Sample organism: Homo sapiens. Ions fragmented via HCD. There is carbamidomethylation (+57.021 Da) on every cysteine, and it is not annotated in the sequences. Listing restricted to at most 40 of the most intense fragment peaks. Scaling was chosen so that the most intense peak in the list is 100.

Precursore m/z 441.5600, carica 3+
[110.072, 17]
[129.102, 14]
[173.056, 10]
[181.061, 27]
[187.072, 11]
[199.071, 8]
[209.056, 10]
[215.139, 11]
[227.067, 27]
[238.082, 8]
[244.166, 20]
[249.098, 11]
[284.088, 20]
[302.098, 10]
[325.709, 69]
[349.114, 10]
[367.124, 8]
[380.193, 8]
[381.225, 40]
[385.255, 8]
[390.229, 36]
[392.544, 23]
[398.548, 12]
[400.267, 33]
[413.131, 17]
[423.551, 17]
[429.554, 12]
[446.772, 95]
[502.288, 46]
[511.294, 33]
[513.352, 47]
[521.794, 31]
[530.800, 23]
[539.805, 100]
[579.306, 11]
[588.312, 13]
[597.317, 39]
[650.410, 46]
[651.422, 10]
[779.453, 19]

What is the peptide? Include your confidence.
EN[+0.9840]GELEHIRPK
P(correct): 99%
Other contenders: -

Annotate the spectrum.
{"110.072": "imm H", "129.102": "y1-H2O", "173.056": "internal N[+0.9840]G", "187.072": "internal GE", "227.067": "b2-H2O", "244.166": "y2", "284.088": "b3-H2O", "302.098": "b3", "325.709": "y5 2+", "380.193": "internal LEH", "381.225": "y6-H2O 2+", "390.229": "y6 2+", "398.548": "y10 3+", "400.267": "y3", "413.131": "b4-H2O", "446.772": "y7 2+", "502.288": "y8-H2O 2+", "511.294": "y8 2+", "513.352": "y4", "530.800": "y9-H2O 2+", "539.805": "y9 2+", "588.312": "y10-H2O 2+", "597.317": "y10 2+", "650.410": "y5", "779.453": "y6"}